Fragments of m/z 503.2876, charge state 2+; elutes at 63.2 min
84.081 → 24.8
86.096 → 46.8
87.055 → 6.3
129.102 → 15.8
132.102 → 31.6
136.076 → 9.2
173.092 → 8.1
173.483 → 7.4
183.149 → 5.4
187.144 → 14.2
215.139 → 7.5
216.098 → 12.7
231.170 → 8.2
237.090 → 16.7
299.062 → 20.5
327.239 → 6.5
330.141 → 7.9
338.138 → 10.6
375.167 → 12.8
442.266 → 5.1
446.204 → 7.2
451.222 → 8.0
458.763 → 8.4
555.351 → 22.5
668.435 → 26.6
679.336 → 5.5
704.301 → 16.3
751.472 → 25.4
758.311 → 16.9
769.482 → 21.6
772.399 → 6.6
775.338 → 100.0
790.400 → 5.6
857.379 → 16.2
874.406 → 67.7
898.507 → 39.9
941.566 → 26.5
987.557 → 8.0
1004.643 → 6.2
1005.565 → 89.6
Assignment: KVVDLLTM(+15.99)A
ID confidence: very high, 99%
Modified residues: oxidation on M8 | Mass error: +3.0 ppm | Backbone bonds with an ion: 6 of 8 | Organism: Homo sapiens | Neutral mass: 1004.561 Da
Annotation: imm K-NH3 84.081, imm L/I 86.096, y2-CH4SO 173.092, y2 237.090, b3 327.239, y3 338.138, b4 442.266, y4 451.222, b8++ 458.763, b5 555.351, b6 668.435, y6 679.336, b7-H2O 751.472, b7 769.482, b8-H2O 898.507, prec 1005.565
Apparently also in the isolation window: SQNPYNAVI, 2+, precursor 503.26. Ions: y1 132.102, b2 216.098, y2 231.170, b3 330.141, b6 704.301, b7 775.338, b8 874.406

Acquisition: Source organism: Homo sapiens. The study characterises the HLA class I immunopeptidome of an Ewing sarcoma cell line expressing HLA-A*02:01 to find presented epitopes of the tumour-associated antigen LOXHD1. Cells were analysed before and after interferon gamma exposure, and the eluted peptides were fractionated into pools before LC-MS. Sample conditions: run type: fraction series; strain: SK-N-MC expressing HLA-A*02:01; material: cells; health: Ewing sarcoma; treatment: untreated; extract: HLA class I peptides (bb7.2 immunoprecipitation); fraction: 8. Note that the peptides were measured with no protease digestion. Spectra from Orbitrap Fusion.